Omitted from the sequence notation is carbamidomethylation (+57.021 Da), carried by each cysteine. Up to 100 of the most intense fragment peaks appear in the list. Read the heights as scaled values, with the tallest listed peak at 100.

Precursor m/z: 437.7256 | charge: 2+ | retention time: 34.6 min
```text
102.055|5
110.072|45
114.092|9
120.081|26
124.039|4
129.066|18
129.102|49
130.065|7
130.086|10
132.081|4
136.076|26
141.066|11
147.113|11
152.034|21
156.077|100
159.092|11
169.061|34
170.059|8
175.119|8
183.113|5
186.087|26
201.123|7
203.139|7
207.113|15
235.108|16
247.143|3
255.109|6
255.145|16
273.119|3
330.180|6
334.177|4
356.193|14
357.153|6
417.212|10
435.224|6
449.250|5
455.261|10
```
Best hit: GQSFVTVH
P(correct): 99%
Other contenders: n/a
Calculated mass: 873.4345 Da; Explained intensity: 59%; Backbone bonds with an ion: 6 of 7; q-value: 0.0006; From protein: Complement C3 (C3, A0A9L0RG95); Taxon: Equus caballus; Precursor neutral mass: 873.437 Da
Fragment annotation:
m/z 156.077: y1 +H
m/z 255.145: y2 +V
m/z 356.193: y3 +T
m/z 455.261: y4 +V
m/z 186.087: b2 +GQ
m/z 273.119: b3 +S
m/z 169.061: b2-NH3
m/z 255.109: b3-H2O
m/z 183.113: internal VT-H2O
m/z 201.123: internal VT
m/z 207.113: internal SF-CO
m/z 235.108: internal SF
m/z 247.143: internal FV
m/z 334.177: internal SFV
m/z 435.224: internal SFVT
m/z 110.072: H immonium
m/z 120.081: F immonium

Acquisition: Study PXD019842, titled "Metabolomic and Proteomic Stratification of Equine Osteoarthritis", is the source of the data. Source species: Equus caballus. Experimental condition: material: synovial fluid; extract: ProteoMiner depleted. Digestion was done with trypsin. Instrument of acquisition: Q Exactive.